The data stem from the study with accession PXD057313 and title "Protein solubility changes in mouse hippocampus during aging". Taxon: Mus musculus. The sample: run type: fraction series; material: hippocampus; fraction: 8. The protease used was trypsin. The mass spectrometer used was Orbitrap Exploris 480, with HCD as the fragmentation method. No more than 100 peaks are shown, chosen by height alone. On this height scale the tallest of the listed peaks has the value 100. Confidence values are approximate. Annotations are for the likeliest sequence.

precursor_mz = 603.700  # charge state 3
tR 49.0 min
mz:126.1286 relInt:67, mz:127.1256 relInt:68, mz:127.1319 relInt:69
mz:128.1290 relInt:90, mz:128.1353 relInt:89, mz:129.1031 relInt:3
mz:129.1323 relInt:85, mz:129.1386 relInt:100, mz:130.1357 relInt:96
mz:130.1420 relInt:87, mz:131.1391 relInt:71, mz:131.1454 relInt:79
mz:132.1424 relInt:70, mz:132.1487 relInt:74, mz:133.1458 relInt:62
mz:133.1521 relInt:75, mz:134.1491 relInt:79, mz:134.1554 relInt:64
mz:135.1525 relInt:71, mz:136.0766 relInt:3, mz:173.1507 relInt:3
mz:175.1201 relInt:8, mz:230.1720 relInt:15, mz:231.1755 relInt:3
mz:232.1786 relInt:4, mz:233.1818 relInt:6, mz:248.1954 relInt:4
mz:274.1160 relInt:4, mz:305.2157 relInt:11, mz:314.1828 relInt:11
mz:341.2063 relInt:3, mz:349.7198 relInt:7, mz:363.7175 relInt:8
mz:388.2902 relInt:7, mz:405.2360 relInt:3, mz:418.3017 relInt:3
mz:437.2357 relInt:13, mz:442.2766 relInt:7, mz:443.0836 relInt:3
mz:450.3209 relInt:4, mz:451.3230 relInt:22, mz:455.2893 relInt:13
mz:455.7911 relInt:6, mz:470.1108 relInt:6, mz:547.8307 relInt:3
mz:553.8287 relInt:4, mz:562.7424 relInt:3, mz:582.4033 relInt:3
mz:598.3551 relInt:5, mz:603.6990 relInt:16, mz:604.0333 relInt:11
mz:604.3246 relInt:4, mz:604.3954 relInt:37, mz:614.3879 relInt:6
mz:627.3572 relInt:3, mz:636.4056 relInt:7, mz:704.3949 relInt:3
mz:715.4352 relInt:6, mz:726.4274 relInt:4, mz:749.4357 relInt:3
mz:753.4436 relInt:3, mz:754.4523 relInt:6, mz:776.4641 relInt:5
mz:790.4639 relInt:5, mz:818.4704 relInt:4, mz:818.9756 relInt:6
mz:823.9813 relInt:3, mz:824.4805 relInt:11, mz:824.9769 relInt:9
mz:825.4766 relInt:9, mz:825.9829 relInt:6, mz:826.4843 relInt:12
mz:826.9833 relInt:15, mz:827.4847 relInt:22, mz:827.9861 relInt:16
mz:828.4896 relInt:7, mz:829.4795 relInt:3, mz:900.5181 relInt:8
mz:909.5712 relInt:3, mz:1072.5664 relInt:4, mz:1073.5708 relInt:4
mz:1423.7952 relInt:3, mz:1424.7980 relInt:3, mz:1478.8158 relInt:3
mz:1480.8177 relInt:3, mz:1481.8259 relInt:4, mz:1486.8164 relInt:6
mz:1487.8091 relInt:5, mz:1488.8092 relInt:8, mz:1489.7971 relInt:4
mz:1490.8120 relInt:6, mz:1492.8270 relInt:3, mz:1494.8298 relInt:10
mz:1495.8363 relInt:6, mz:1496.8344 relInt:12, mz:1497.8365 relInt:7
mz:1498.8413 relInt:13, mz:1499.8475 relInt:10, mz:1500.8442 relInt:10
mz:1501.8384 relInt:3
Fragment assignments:
- y(1) +K(+304.21), 451.3230
- y(2) +Y, 614.3879
- y(3) +T, 715.4352
- y(4) +N, 829.4795
- y(5) +A, 900.5181
- y(7) +GD, 1072.5664
- b(3) +(+304.21)-K(+304.21)GD, 909.5712
- b(3)(2+), 455.2893
- b(5)(2+) +AN, 547.8307
- b(6)(2+) +T, 598.3551
- precursor(3+), 603.6990
- immonium Y, 136.0766
- tag ion, 305.2157
- tag reporter, 126.1286
- tag reporter, 127.1256
- tag reporter, 127.1319
- tag reporter, 128.1290
- tag reporter, 128.1353
- tag reporter, 129.1323
- tag reporter, 129.1386
- tag reporter, 130.1357
- tag reporter, 130.1420
- tag reporter, 131.1391
- tag reporter, 131.1454
- tag reporter, 132.1424
- tag reporter, 132.1487
- tag reporter, 133.1458
- tag reporter, 133.1521
- tag reporter, 134.1491
- tag reporter, 134.1554
- tag reporter, 135.1525
- b(3)(2+) 13C, 455.7911
- precursor(3+) 13C, 604.0333
- y(7) 13C, 1073.5708
Best hit: (+304.21)-K(+304.21)GDANTYK(+304.21) (0.99)
Chemical formula: C62[13C]21H136N14[15N]6O23
Matched intensity: 77%
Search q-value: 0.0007
Protein match: Kelch repeat and BTB domain-containing protein 4 (Kbtbd4, Q8R179)
Location: 501-508
Organism: Mus musculus
Measured neutral mass: 1808.078 Da
Residues the ladder does not order: G2-D3